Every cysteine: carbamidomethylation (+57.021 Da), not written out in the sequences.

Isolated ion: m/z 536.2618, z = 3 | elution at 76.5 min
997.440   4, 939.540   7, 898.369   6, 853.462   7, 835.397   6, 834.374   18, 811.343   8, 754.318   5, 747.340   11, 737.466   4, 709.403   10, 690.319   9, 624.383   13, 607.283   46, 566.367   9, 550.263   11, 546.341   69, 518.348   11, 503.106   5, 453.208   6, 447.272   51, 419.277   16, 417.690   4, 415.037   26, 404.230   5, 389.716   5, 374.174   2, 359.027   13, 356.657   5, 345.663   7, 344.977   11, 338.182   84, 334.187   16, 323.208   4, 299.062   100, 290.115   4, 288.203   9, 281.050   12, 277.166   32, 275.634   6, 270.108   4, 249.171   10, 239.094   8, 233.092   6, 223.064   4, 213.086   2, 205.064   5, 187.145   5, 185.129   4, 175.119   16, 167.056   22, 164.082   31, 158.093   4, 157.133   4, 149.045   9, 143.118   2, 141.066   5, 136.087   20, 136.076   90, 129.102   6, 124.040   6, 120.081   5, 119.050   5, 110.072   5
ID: (+26.02)-HIGLVYSGM(+15.99)GPDYR
Confidence: 0.90
Next best: n/a
Precursor error: +1.6 ppm; Intensity explained: 65%; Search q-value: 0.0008; Residues whose order the peaks leave open: none
Annotation:
997.440   4 y9-CH4SO, 939.540   7 unassigned, 898.369   6 y8, 853.462   7 b8, 835.397   6 unassigned, 834.374   18 y8-CH4SO, 811.343   8 y7, 754.318   5 y6, 747.340   11 y7-CH4SO, 737.466   4 unassigned, 709.403   10 b6, 690.319   9 y6-CH4SO, 624.383   13 unassigned, 607.283   46 y5, 566.367   9 unassigned, 550.263   11 y4, 546.341   69 b5, 518.348   11 a5, 503.106   5 unassigned, 453.208   6 y3, 447.272   51 b4, 419.277   16 a4, 417.690   4 unassigned, 415.037   26 unassigned, 404.230   5 unassigned, 389.716   5 b7-H2O++, 374.174   2 unassigned, 359.027   13 unassigned, 356.657   5 unassigned, 345.663   7 unassigned, 344.977   11 unassigned, 338.182   84 y2, 334.187   16 b3, 323.208   4 unassigned, 299.062   100 unassigned, 290.115   4 unassigned, 288.203   9 unassigned, 281.050   12 unassigned, 277.166   32 b2, 275.634   6 y4++, 270.108   4 int GPD, 249.171   10 a2, 239.094   8 unassigned, 233.092   6 unassigned, 223.064   4 unassigned, 213.086   2 int PD, 205.064   5 int GM(+15.99), 187.145   5 unassigned, 185.129   4 unassigned, 175.119   16 y1, 167.056   22 unassigned, 164.082   31 b1, 158.093   4 y1-NH3, 157.133   4 unassigned, 149.045   9 unassigned, 143.118   2 unassigned, 141.066   5 unassigned, 136.087   20 a1, 136.076   90 imm. Y, 129.102   6 unassigned, 124.040   6 unassigned, 120.081   5 unassigned, 119.050   5 unassigned, 110.072   5 imm. H

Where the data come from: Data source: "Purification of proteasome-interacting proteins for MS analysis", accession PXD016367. The sample derives from Homo sapiens. Protein cleavage by trypsin. Instrument and fragmentation method: Q Exactive, HCD.